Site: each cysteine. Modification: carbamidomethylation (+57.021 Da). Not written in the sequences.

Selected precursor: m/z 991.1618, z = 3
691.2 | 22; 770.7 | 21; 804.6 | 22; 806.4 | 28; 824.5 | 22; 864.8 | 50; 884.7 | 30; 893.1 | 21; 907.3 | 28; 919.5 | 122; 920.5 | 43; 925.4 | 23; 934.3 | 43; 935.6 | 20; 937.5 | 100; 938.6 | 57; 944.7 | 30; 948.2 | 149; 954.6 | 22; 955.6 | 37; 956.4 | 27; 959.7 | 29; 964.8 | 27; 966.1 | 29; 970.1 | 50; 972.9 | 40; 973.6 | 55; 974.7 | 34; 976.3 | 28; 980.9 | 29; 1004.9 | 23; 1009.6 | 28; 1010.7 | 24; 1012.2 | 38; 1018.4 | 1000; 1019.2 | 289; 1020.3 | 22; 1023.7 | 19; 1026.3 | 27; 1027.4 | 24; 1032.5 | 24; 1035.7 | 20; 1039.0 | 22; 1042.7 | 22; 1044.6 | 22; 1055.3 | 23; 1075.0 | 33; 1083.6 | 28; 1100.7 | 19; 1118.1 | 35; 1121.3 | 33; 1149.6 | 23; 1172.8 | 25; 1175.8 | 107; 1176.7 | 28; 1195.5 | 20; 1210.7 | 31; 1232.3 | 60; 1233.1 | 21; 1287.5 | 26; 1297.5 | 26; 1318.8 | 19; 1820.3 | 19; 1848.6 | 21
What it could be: no confident match

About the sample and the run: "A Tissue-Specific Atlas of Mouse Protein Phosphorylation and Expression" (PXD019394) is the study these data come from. The sample material stems from Mus musculus. Digestion enzyme: trypsin. Precursors were fragmented using CID; instrument: LTQ Orbitrap. The fragment scans are low resolution (about ±0.5 m/z).